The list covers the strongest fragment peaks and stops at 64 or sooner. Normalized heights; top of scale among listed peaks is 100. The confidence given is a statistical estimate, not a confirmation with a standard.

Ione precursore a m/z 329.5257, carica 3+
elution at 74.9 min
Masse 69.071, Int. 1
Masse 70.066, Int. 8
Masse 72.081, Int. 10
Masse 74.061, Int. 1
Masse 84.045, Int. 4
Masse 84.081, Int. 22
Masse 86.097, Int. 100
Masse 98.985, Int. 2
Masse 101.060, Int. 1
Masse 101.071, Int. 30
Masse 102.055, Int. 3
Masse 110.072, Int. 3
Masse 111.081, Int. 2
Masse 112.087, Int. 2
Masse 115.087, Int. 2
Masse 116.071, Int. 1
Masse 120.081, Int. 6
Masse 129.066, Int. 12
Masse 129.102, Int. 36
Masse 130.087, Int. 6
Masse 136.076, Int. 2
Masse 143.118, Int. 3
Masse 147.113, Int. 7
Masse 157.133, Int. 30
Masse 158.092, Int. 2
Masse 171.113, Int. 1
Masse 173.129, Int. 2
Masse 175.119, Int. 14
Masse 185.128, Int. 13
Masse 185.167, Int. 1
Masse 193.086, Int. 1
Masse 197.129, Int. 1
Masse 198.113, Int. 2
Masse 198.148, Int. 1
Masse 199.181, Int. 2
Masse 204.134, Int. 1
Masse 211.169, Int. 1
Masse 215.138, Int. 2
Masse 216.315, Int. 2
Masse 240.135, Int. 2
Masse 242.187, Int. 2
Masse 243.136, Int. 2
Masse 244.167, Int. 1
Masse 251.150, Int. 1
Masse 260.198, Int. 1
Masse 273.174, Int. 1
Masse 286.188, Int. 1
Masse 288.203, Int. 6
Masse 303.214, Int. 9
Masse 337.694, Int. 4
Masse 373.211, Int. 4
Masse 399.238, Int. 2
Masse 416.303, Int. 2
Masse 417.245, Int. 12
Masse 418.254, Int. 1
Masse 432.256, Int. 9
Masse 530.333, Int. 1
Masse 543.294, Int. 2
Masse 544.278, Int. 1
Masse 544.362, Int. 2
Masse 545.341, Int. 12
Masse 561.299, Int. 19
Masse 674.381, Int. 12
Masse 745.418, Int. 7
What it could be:
- GALALEEKR - 90%
PTMs: none
Monoisotopic mass: 985.5556 Da
Precursor mass error: -0.4 ppm
Ions assigned: 175.119: y_1; 303.214: y_2; 432.256: y_3; 561.299: y_4; 674.381: y_5; 337.694: y_5++; 745.418: y_6; 373.211: y_6++; 129.066: b_2; 158.092: y_1-NH3; 286.188: y_2-NH3; 543.294: y_4-H2O; 544.278: y_4-NH3; 101.071: a_2; 157.133: int(AL-CO); 185.128: int(AL); 215.138: int(LE-CO); 243.136: int(LE); 84.045: imm(E-H2O); 84.081: imm(K-NH3); 86.097: imm(L/I); 102.055: imm(E); 112.087: imm(R-NH3)

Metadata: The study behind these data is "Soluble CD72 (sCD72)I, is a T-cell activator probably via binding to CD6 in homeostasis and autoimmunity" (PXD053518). The biological material was derived from Homo sapiens. For digestion, trypsin was used. Acquisition: HCD on Q Exactive HF.